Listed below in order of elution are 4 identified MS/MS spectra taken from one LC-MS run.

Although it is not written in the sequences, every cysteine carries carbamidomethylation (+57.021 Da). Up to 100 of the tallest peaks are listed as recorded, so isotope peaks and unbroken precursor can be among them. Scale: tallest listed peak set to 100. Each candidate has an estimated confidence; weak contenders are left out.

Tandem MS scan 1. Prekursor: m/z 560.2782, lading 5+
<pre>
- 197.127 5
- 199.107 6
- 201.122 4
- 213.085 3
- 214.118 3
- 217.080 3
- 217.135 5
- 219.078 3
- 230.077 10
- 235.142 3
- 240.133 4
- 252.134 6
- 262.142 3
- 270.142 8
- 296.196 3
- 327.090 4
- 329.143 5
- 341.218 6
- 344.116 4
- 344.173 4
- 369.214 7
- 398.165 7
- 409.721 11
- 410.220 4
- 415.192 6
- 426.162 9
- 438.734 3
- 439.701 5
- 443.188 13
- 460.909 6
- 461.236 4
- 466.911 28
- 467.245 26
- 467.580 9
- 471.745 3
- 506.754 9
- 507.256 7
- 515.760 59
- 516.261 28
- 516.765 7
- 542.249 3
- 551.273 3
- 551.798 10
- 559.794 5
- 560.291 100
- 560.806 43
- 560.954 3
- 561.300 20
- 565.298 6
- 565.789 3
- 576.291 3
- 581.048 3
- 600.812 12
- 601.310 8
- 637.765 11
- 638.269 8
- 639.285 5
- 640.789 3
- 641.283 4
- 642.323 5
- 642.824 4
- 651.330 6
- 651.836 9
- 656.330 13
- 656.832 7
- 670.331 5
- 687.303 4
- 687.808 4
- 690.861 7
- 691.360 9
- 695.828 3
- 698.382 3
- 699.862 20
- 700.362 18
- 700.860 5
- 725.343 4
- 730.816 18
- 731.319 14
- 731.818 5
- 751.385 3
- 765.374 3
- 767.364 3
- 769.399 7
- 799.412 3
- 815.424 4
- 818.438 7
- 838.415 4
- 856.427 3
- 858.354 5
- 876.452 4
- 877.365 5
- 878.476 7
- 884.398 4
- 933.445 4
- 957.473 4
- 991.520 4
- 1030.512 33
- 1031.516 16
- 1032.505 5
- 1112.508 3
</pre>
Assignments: 515.760 y(9)(2+), 1030.512 y(9), 516.261 y(9)(2+) 13C, 466.911 y(13)(3+), 467.245 y(13)(3+) 13C, 699.862 y(13)(2+), 700.362 y(13)(2+) 13C, 1031.516 y(9) 13C, 443.188 b(5), 600.812 y(11)(2+), 409.721 y(7)(2+), 230.077 b(3), 691.360 y(13)-NH3(2+), 467.580 y(13)(3+) 13C2, 506.754 y(9)-H2O(2+), 426.162 b(5)-NH3, 651.836 y(12)(2+) 13C, 270.142 int(PTA), 601.310 y(11)(2+) 13C, 818.438 y(7), 690.861 y(13)-H2O(2+), 516.765 y(9)(2+) 13C2, 507.256 y(9)-H2O(2+) 13C, 369.214 int(PTAV), 651.330 y(12)(2+), 565.298 y(10)(2+), 415.192 a(5), 252.134 int(PTA-H2O), 199.107 int(TP), 700.860 y(13)(2+) 13C2, 197.127 int(PV), 642.323 y(12)-H2O(2+), 329.143 int(DNV), 641.283 int(PDGENK), 344.173 y(9)(3+), 327.090 b(4)-NH3, 642.824 y(12)-H2O(2+) 13C, 933.445 y(8), 344.116 b(4), 410.220 y(7)(2+) 13C, 1112.508 b(11), 213.085 int(PD), 214.118 int(NV), 296.196 int(PVV), 262.142 y(2), 217.080 int(SE)
Top hit: GGDNVSEEKPVVSTPTAVPDGENKKDK, fairly confident
Modified residues: none; Error: -8.3 ppm; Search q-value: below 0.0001; Protein's organism: Cricetulus griseus; Neutral mass: 2796.355 Da; Stretches of unproven order: G1-D3, S6-V11, V12-T14, G21-K25, D26-K27

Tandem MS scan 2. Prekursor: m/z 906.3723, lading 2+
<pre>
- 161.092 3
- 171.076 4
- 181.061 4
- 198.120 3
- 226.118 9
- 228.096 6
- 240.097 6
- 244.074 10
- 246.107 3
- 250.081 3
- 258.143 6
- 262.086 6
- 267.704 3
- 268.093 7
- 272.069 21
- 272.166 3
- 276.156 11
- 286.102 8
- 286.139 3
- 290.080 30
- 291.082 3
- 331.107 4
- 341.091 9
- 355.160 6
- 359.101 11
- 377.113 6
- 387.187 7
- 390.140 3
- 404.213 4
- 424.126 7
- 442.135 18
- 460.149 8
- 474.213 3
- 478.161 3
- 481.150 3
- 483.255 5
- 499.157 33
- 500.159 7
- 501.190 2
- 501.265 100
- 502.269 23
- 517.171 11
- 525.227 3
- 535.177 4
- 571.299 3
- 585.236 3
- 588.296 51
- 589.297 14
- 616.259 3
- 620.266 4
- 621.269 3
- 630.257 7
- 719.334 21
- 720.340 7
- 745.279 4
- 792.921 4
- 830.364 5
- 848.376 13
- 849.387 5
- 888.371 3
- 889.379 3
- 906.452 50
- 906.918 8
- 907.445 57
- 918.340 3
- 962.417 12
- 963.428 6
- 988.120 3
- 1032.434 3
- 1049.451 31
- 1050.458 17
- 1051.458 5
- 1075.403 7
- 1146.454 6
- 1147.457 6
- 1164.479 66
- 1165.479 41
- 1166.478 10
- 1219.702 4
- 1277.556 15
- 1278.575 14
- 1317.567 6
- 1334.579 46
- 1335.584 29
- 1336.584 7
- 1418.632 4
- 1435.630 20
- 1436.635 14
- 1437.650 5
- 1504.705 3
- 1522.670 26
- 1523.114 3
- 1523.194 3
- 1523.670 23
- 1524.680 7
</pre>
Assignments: 501.265 y(4), 1164.479 y(10), 588.296 y(5), 1334.579 y(12), 1165.479 y(10) 13C, 1049.451 y(9), 290.080 b(2), 1335.584 y(12) 13C, 1522.670 y(14), 1523.670 y(14) 13C, 502.269 y(4) 13C, 272.069 b(2)-H2O, 719.334 y(6), 1435.630 y(13), 1050.458 y(9) 13C, 1277.556 y(11), 1436.635 y(13) 13C, 589.297 y(5) 13C, 848.376 y(7), 962.417 y(8), 276.156 y(2), 359.101 b(3)-H2O, 517.171 b(5)-H2O, 1166.478 y(10) 13C2, 226.118 int(PQ), 460.149 b(4)-H2O, 720.340 y(6) 13C, 1075.403 b(10)-H2O, 630.257 b(6)-H2O, 1524.680 y(14) 13C2, 387.187 y(3)-NH3, 1336.584 y(12) 13C2, 355.160 int(PQE), 1146.454 y(10)-H2O, 1147.457 y(10)-H2O 13C, 963.428 y(8) 13C, 228.096 int(STG-H2O), 258.143 y(2)-H2O, 262.086 a(2), 1317.567 y(12)-NH3, 377.113 b(3), 1437.650 y(13) 13C2, 483.255 y(4)-H2O, 1051.458 y(9) 13C2, 830.364 y(7)-H2O, 404.213 y(3), 535.177 b(5), 745.279 b(7)-H2O, 478.161 b(4), 1032.434 y(9)-NH3, 246.107 int(STG), 291.082 b(2) 13C, 525.227 y(9)(2+), 286.139 int(GLD)
Top hit: ECSTGLDSNEMSPQEK, confident
Modified residues: only the fixed ones; Error: -2.7 ppm; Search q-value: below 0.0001; Neutral mass: 1810.730 Da; Stretches of unproven order: E1-C2, E15-K16

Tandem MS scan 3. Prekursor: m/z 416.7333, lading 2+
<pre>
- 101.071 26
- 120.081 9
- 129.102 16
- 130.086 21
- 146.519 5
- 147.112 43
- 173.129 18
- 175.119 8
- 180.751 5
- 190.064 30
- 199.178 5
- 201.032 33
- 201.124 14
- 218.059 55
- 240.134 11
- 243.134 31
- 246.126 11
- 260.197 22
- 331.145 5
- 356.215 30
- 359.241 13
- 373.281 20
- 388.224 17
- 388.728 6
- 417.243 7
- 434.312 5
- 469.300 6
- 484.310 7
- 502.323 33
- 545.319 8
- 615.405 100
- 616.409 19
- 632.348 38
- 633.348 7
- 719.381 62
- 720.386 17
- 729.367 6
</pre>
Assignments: 615.405 y(5), 218.059 b(2), 147.112 y(1), 502.323 y(4), 243.134 int(LE), 356.215 int(LEL), 190.064 a(2), 260.197 y(2), 130.086 y(1)-NH3, 373.281 y(3), 616.409 y(5) 13C, 388.224 y(6)(2+), 129.102 y(1)-H2O, 484.310 y(4)-H2O, 388.728 y(6)(2+) 13C, 469.300 int(LELI), 331.145 b(3)
Top hit: GCLELIK, confident
Modified residues: only the fixed ones; Error: -0.5 ppm; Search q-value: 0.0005; Neutral mass: 831.452 Da; Stretches of unproven order: none

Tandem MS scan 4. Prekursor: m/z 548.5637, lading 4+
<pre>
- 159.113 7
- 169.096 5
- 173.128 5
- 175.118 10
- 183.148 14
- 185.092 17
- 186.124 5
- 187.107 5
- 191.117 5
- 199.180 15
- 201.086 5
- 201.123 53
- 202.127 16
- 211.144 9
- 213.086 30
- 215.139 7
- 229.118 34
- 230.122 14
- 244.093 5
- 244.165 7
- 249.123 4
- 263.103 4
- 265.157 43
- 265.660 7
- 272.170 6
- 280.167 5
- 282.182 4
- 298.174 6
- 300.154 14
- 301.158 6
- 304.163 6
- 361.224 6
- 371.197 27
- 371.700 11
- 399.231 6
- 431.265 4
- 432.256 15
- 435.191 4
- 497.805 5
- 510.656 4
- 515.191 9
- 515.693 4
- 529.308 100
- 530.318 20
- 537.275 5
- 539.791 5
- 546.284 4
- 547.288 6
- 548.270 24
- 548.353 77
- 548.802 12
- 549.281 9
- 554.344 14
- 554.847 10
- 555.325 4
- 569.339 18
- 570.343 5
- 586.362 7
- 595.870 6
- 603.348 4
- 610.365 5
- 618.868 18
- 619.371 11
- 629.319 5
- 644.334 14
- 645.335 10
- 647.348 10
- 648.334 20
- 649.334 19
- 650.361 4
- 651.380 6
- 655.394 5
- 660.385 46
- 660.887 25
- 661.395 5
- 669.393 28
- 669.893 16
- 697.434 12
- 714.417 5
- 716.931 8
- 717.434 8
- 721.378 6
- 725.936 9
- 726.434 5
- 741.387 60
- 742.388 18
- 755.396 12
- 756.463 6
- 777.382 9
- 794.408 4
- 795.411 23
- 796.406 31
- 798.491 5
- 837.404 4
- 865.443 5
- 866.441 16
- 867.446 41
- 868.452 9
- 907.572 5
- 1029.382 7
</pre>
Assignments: 529.308 y(5), 741.387 y(7), 201.123 int(LS), 660.385 b(12)-H2O(2+), 265.157 y(5)(2+), 213.086 int(PD), 669.393 b(12)(2+), 371.197 y(7)(2+), 660.887 b(12)-H2O(2+) 13C, 742.388 y(7) 13C, 569.339 b(5), 618.868 b(11)(2+), 185.092 int(PD-CO), 202.127 int(LS) 13C, 669.893 b(12)(2+) 13C, 432.256 y(4), 554.344 b(10)(2+), 644.334 y(6), 183.148 int(PL-CO), 697.434 b(6), 371.700 y(7)(2+) 13C, 619.371 b(11)(2+) 13C, 645.335 y(6) 13C, 554.847 b(10)(2+) 13C, 175.118 y(1), 725.936 b(13)(2+), 211.144 int(PL), 716.931 b(13)-H2O(2+), 717.434 b(13)-H2O(2+) 13C, 265.660 y(5)(2+) 13C, 215.139 int(TL), 159.113 int(VS-CO), 298.174 int(PLS), 399.231 b(3), 191.117 b(3)-H2O(2+), 726.434 b(13)(2+) 13C, 497.805 b(9)(2+), 570.343 b(5) 13C, 661.395 b(12)-H2O(2+) 13C2, 173.128 int(LS-CO), 187.107 int(VS), 169.096 int(PA), 280.167 int(PLS-H2O), 907.572 b(8)
Top hit: RLEGLKPLSLETLPDPAVSR, confident
Modified residues: none; Error: -5.3 ppm; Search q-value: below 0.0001; Protein's organism: Cricetulus griseus; Neutral mass: 2190.226 Da; Stretches of unproven order: R1-E3, G4-L5, P7-L8, A17-S19
Another precursor seems to contribute: DLAFTLEER/2 at m/z 547.28, with 229.118 b(2), 300.154 b(3), 304.163 y(2), 546.284 y(4), 548.270 b(5), 794.408 y(6), 865.443 y(7)

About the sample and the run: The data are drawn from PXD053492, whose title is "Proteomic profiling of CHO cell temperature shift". The biological material was derived from Cricetulus griseus. Conditions of this sample: strain: CHO-K1 (monoclonal antibody producing); material: cells; medium: SFM-II; treatment: temperature shift to 31 °C. Proteins were subjected to digestion with trypsin. Acquisition: HCD on Orbitrap Eclipse.